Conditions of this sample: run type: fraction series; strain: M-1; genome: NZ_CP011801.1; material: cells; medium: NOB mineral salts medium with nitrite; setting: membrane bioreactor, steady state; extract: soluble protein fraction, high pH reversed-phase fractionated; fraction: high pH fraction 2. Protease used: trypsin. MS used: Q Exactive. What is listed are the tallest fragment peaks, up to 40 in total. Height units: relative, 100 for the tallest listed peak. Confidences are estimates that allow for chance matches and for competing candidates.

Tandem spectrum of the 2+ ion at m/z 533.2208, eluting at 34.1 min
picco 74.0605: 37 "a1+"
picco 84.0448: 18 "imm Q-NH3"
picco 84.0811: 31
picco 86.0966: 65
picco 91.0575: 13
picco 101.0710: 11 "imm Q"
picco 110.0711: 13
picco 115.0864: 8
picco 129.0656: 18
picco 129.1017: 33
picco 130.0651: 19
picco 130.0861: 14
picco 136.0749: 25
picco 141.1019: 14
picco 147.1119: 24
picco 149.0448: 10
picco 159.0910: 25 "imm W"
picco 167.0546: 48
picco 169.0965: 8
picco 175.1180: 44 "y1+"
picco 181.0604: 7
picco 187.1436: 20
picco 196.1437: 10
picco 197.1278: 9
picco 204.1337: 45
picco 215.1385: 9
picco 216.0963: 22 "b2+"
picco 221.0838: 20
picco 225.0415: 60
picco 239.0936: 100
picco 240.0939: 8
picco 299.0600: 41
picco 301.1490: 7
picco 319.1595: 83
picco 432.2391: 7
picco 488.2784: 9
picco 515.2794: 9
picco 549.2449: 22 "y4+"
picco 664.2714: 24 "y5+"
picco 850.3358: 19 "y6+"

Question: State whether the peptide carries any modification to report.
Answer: No reportable modification.

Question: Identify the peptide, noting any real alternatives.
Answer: TNWDQMDR
P(correct): 99%

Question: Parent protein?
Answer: Aminopeptidase (NITMOv2_0271, A0A0K2G701), residues 825 to 832.